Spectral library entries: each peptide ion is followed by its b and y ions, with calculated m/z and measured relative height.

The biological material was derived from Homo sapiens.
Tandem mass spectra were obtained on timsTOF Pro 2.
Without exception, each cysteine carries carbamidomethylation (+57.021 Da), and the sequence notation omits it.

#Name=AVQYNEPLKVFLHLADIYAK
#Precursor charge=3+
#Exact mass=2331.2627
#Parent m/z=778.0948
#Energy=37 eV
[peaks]
218.150[36] = y2
299.171[51] = b3
381.213[14] = y3
462.235[63] = b4
465.756[78] = y8 2+
494.297[93] = y4
522.280[32] = b9 2+
522.298[28] = y9 2+
571.814[14] = b10 2+
576.278[63] = b5
595.832[63] = y10 2+
609.324[13] = y5
680.361[57] = y6
705.320[61] = b6
793.445[34] = y7
814.482[50] = y14 2+
826.962[100] = b14 2+
879.003[26] = y15 2+
915.457[29] = b8
919.994[16] = b16 2+
930.504[38] = y8
936.025[29] = y16 2+
976.536[13] = b17 2+
1017.557[14] = y17 2+
1043.552[34] = b9
1043.588[66] = y9
1081.586[43] = y18 2+
1093.586[72] = b19 2+
1142.620[36] = b10
1289.725[13] = y11
1402.773[32] = b12
1417.820[63] = y12
//

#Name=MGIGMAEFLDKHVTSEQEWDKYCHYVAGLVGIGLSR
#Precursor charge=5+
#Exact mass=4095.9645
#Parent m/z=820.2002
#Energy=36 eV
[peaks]
375.235[57] = y3
432.257[10] = y4
545.341[10] = y5
561.252[42] = b6
602.362[100] = y6
671.385[89] = y13 2+
690.295[13] = b7
701.430[31] = y7
715.352[49] = b13 2+
809.392[37] = b15 2+
871.536[11] = y9
937.942[23] = b17 2+
942.573[26] = y10
950.447[52] = b9
1002.464[28] = b18 2+
1041.641[43] = y11
1240.605[27] = y21 2+
1298.596[23] = b22 2+
//

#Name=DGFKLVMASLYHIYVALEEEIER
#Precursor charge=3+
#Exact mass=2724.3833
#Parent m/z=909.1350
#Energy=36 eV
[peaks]
417.246[16] = y3
475.244[21] = b9 2+
561.303[77] = b5
660.372[21] = b6
681.847[100] = b12 2+
682.359[16] = y11 2+
738.389[77] = b13 2+
750.888[54] = y12 2+
819.921[80] = b14 2+
832.420[46] = y13 2+
869.455[52] = b15 2+
988.495[66] = y8
1026.037[43] = b18 2+
1062.565[46] = b10
1203.641[77] = y20 2+
1225.629[20] = b11
//

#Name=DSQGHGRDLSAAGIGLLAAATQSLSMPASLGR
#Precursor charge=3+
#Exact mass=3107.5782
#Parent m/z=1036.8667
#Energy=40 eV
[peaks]
345.224[27] = y3
432.257[24] = y4
503.294[14] = y5
598.276[17] = b12 2+
600.346[100] = y6
624.324[5] = y12 2+
626.787[14] = b13 2+
659.843[33] = y13 2+
683.329[33] = b14 2+
711.840[15] = b15 2+
731.387[24] = y7
768.382[12] = b16 2+
787.422[23] = y16 2+
818.419[37] = y8
824.924[47] = b17 2+
853.355[11] = b8
860.442[19] = b18 2+
895.961[6] = b19 2+
931.479[29] = b20 2+
931.503[29] = y9
982.003[48] = b21 2+
1018.535[12] = y10
1046.032[13] = b22 2+
1089.549[35] = b23 2+
1146.091[36] = b24 2+
1146.594[39] = y11
1189.607[27] = b25 2+
1195.545[14] = b12
1247.641[19] = y12
1252.567[12] = b13
1255.127[22] = b26 2+
1318.678[27] = y13
1339.172[14] = b28 2+
1365.651[6] = b14
1382.688[6] = b29 2+
1389.715[6] = y14
1389.738[5] = y29 2+
1422.672[5] = b15
1439.230[21] = b30 2+
1460.753[25] = y15
1573.837[12] = y16
//

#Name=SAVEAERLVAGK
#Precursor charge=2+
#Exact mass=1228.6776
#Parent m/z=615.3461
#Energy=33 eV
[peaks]
204.134[53] = y2
258.145[37] = b3
275.171[44] = y3
374.240[47] = y4
387.187[50] = b4
458.225[11] = b5
487.324[100] = y5
643.425[53] = y6
772.468[13] = y7
843.505[71] = y8
856.452[16] = b8
955.521[52] = b9
972.547[50] = y9
1026.558[26] = b10
1071.616[58] = y10
1083.579[28] = b11
//

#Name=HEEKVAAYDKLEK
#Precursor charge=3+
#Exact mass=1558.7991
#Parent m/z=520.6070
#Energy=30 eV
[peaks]
267.109[55] = b2
389.239[59] = y3
396.151[27] = b3
469.253[26] = y8 2+
517.334[100] = y4
522.243[42] = b9 2+
524.246[34] = b4
623.315[84] = b5
632.361[88] = y5
647.356[11] = y11 2+
765.389[50] = b7
795.425[35] = y6
866.462[12] = y7
937.499[25] = y8
1036.567[21] = y9
//

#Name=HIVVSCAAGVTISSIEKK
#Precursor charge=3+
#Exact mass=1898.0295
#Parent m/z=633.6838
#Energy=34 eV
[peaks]
350.219[51] = b3
384.197[100] = b7 2+
449.287[42] = b4
517.334[60] = y4
548.284[75] = b11 2+
604.366[87] = y5
691.398[47] = y6
696.350[49] = b6
767.387[18] = b7
775.416[18] = y15 2+
804.483[76] = y7
838.424[40] = b8
895.445[45] = b9
905.530[78] = y8
1061.620[38] = y10
1203.694[18] = y12
//

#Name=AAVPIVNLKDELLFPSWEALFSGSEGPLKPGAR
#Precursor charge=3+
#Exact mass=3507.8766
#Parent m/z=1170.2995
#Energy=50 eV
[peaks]
242.150[49] = b3
398.245[76] = y8 2+
400.230[32] = y4
452.287[68] = b5
506.283[100] = y10 2+
511.306[14] = b10 2+
528.325[79] = y5
551.355[13] = b6
578.309[76] = y12 2+
632.369[51] = b12 2+
651.844[61] = y13 2+
665.398[11] = b7
688.911[11] = b13 2+
778.482[34] = b8
795.484[23] = y8
924.526[11] = y9
993.508[56] = y19 2+
1021.604[41] = b10
1067.042[43] = y20 2+
1068.580[11] = y11
1123.584[46] = y21 2+
1180.126[14] = y22 2+
1244.647[32] = y23 2+
1302.161[47] = y24 2+
1302.680[44] = y13
1366.208[44] = y25 2+
1376.815[52] = b13
1415.764[30] = y14
1479.772[25] = y27 2+
1486.801[30] = y15
1523.883[11] = b14
1555.334[26] = b29 2+
//

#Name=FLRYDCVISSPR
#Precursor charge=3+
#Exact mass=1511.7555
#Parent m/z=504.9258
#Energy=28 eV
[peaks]
272.172[21] = y2
359.204[23] = y3
409.713[19] = y7 2+
417.261[24] = b3
446.236[81] = y4
467.227[29] = y8 2+
559.320[100] = y5
580.324[35] = b4
626.809[9] = y10 2+
658.388[11] = y6
683.351[18] = y11 2+
695.351[23] = b5
818.419[38] = y7
855.382[43] = b6
954.450[19] = b7
//

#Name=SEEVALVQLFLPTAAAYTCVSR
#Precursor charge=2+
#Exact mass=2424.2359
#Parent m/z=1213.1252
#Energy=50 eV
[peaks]
262.151[33] = y2
346.124[61] = b3
445.193[76] = b4
516.230[68] = b5
521.250[44] = y4
622.298[100] = y5
629.314[61] = b6
728.383[45] = b7
785.361[73] = y6
856.398[44] = y7
856.441[51] = b8
927.435[16] = y8
969.525[53] = b9
1116.594[51] = b10
1196.573[95] = y11
1229.678[81] = b11
1309.657[31] = y12
1456.725[28] = y13
1498.815[13] = b14
1569.809[15] = y14
1569.852[13] = b15
1697.868[95] = y15
//

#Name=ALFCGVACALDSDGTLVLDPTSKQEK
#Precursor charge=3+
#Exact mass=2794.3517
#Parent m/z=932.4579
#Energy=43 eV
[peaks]
492.228[64] = b4
523.280[100] = y9 2+
817.441[31] = y7
879.385[33] = b8
932.468[17] = y8
958.994[15] = y18 2+
1045.552[15] = y9
1074.528[35] = y20 2+
1144.621[31] = y10
//

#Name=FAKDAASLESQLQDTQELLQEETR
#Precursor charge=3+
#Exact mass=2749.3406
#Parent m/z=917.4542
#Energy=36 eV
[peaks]
347.208[56] = b3
405.209[55] = y3
462.235[12] = b4
533.272[15] = b5
534.252[52] = y4
573.293[58] = y9 2+
604.309[66] = b6
623.817[14] = y10 2+
631.325[52] = b12 2+
662.310[96] = y5
691.341[73] = b7
695.354[38] = b13 2+
745.360[30] = y12 2+
752.868[29] = b14 2+
775.394[26] = y6
801.902[32] = y13 2+
803.391[100] = b15 2+
804.425[14] = b8
867.421[55] = b16 2+
888.479[62] = y7
909.447[30] = y15 2+
931.942[14] = b17 2+
933.468[36] = b9
988.484[54] = b18 2+
1017.521[31] = y8
1109.545[35] = y19 2+
1145.580[26] = y9
1148.558[14] = b11
1173.577[40] = b21 2+
1202.577[30] = y21 2+
1246.627[27] = y10
1261.642[29] = b12
1302.143[59] = y23 2+
1361.654[67] = y11
1389.701[34] = b13
//